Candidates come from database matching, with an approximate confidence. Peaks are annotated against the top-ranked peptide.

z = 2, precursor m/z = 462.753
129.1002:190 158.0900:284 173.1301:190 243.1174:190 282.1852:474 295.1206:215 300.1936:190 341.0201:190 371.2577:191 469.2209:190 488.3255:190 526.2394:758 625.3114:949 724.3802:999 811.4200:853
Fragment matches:
* 469.2209 = y3 +MYR
* 526.2394 = y4 +G
* 625.3114 = y5 +V
* 724.3802 = y6 +V
* 811.4200 = y7 +S
* 300.1936 = b3 +ISV
* 158.0900 = y1-NH3
* 282.1852 = b3-H2O
* 173.1301 = a2
Possible sequences:
* ISVVGMYR: 99%
Mods: none; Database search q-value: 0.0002; Protein's organism: Escherichia coli; Measured neutral mass: 923.491 Da

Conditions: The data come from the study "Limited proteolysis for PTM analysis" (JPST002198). The protease used was trypsin. The data come from TripleTOF 5600.